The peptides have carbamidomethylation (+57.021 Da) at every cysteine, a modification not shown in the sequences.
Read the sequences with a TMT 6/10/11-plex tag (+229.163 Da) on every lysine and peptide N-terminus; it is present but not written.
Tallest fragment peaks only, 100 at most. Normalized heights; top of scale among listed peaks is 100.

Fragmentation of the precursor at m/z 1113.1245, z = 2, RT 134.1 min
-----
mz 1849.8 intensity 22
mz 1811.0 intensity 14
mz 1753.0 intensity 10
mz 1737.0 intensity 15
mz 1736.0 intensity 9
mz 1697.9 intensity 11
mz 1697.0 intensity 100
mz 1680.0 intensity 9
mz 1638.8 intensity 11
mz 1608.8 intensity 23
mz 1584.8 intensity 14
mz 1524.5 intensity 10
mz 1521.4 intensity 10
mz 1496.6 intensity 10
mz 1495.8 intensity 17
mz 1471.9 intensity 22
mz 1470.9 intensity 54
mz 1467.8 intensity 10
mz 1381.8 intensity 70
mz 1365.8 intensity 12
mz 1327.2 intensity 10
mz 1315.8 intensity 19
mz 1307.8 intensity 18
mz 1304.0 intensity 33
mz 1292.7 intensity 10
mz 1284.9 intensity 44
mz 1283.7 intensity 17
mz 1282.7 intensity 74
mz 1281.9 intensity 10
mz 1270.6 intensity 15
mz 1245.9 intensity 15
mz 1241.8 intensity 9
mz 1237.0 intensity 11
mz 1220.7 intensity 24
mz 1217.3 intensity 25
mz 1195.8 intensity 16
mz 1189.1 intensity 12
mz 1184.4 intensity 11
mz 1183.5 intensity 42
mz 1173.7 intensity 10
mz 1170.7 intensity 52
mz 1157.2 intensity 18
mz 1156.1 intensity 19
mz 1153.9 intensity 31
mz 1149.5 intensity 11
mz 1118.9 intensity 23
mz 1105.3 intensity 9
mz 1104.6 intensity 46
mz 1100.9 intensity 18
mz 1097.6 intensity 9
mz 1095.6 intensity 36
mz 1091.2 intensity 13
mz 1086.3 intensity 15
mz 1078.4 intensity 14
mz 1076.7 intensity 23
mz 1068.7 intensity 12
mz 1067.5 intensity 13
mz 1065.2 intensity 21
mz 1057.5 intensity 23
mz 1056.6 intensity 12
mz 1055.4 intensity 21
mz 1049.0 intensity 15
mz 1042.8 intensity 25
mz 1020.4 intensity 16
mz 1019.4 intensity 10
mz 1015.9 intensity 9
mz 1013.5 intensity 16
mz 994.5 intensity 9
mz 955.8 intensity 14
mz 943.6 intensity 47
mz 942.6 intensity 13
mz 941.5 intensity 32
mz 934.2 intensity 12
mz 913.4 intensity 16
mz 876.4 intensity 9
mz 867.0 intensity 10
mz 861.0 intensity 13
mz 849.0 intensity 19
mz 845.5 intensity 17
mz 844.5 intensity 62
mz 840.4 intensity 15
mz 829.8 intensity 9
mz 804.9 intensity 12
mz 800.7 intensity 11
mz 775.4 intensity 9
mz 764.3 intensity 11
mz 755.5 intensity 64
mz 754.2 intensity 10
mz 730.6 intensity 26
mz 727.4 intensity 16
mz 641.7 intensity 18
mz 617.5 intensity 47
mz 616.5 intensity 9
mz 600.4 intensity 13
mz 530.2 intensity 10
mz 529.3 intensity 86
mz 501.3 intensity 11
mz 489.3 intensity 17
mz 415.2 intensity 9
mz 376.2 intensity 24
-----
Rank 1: NANPEWNQVVNLQIK
Confidence in the match: almost certain
Formula: C94[13C]8H163N25[15N]2O28
Backbone bonds with an ion: 13 of 14
Protein: Myoferlin (MYOF, Q9NZM1)
Residues: 416-430
Protein's organism: Homo sapiens
Order taken from the database: N1-A2
Peak labels: y12 (1697.0) | b3 (529.3) | b9 (1282.7) | b10 (1381.8) | b5 (755.5) | y5 (844.5) | y10 (1470.9) | y8 (1170.7) | y3 (617.5) | y6 (943.6) | parent-18(2+) (1104.6) | y9 (1284.9) | b8 (1183.5) | b6 (941.5) | y4 (730.6) | y7 (1042.8) | y1 (376.2) | b12 (1608.8) | y10 13C (1471.9) | b7 (1055.4) | y12(2+) (849.0) | y2 (489.3) | b9 13C (1283.7) | y5 13C (845.5) | b11 (1495.8) | a5 (727.4) | a6 (913.4) | b13 (1737.0) | y13 (1811.0) | y3-17 (600.4) | b6 13C (942.6) | b7 13C (1056.6) | y12 13C (1697.9) | b8 13C (1184.4) | a3 (501.3) | y11(2+) (800.7) | a11 (1467.8) | b3 13C (530.2) | y12-17 (1680.0) | b2 (415.2)

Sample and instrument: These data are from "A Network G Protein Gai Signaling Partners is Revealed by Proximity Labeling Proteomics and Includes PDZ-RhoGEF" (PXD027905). The sample was sourced from Homo sapiens. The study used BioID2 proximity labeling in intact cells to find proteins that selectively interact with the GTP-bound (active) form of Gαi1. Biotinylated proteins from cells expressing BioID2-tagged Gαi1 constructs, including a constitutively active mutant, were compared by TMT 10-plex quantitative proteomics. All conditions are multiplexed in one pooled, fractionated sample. The sample was digested using trypsin. How were the spectra acquired? On Orbitrap Fusion, using CID. Low-resolution MS/MS; allow 0.5 m/z on fragment masses.